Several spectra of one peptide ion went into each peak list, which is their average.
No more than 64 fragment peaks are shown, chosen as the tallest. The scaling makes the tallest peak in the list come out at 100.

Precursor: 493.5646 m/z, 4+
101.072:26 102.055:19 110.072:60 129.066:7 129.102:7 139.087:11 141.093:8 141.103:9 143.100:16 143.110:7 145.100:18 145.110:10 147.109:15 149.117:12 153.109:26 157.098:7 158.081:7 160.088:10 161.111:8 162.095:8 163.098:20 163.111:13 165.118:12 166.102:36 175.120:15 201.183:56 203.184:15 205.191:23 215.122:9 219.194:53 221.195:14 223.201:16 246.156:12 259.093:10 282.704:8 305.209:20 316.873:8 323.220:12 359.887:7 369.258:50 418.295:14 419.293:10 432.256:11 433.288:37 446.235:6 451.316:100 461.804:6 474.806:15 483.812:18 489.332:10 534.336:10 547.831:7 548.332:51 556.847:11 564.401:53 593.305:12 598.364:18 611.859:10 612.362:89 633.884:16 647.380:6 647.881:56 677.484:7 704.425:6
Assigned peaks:
101.072: imm. Q
102.055: imm. E
282.704: y2++
305.209: tag ion
369.258: b1++
433.288: b2++
451.316: y1
474.806: b3-H2O++
483.812: b3++
548.332: b4++
564.401: y2
612.362: b5++
647.881: b6++
677.484: y3
704.425: b7++
Call: [iTRAQ8plex]-K[iTRAQ8plex]QTEQALLK[iTRAQ8plex]
P(correct): 99%
Modifications: an iTRAQ 8-plex tag on the N-terminus, an iTRAQ 8-plex tag on K1 and an iTRAQ 8-plex tag on K9 | Calculated mass: 1970.2292 Da | Bond coverage: 8 of 8

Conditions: Sampled organism(s): Escherichia coli. The technique used to fragment the peptides was HCD.